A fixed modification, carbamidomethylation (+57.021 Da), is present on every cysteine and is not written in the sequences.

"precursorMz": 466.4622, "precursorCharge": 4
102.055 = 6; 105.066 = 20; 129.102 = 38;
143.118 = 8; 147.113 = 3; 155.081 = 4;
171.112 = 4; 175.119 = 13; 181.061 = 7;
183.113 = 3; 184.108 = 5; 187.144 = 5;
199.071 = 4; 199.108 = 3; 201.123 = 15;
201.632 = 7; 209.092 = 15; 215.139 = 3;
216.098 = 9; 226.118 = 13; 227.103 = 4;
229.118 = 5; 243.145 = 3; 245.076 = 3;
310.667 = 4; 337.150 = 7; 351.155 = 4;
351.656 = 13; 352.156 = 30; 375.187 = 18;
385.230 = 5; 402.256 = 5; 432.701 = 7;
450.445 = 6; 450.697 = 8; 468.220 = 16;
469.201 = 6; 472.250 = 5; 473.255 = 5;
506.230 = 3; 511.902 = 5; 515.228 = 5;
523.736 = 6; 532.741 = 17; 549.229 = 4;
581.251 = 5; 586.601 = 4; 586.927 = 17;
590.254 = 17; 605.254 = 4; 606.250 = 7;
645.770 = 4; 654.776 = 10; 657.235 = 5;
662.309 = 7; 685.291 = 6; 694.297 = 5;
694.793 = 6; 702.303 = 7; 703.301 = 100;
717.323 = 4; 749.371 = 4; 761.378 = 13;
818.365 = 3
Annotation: y1 +R at 175.119, y3 +AR at 402.256, y3++ at 201.632, y4++ +W[+31.9898] at 310.667, y5 +E at 749.371, y5++ at 375.187, y6++ +D at 432.701, y7++ +A at 468.220, y8++ +E at 532.741, y9++ +D at 590.254, y10++ +E at 654.776, y11++ +P at 703.301, y11+++ at 469.201, y12+++ +K at 511.902, b2 +SQ at 216.098, y3-NH3 at 385.230, y8-H2O++ at 523.736, y9-H2O++ at 581.251, y10-H2O++ at 645.770, y11-H2O++ at 694.297, y11-NH3++ at 694.793, b2-NH3 at 199.071, internal PE-CO at 199.108, internal PE-H2O at 209.092, internal PE at 227.103, internal NK at 243.145, internal ED at 245.076, internal PEDEAD at 657.235, immonium E at 102.055
Best candidate: SQNKPEDEADEW[+31.9898]ARR, high
PTMs: dioxidation on W12
Error: +0.3 ppm
Source protein: LIM domain-binding protein 3 (LDB3, O75112)
Position in protein: 252-266
Stretches of unproven order: S1-Q2, A13-R14

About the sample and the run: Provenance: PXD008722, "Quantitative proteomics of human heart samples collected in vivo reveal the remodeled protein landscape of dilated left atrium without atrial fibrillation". Source species: Homo sapiens. Experimental condition: material: right atrium biopsy; clinical group: mitral valve regurgitation; fraction: 5. Protease for the digest: trypsin. The instrument in this experiment was Q Exactive; ions were fragmented by HCD.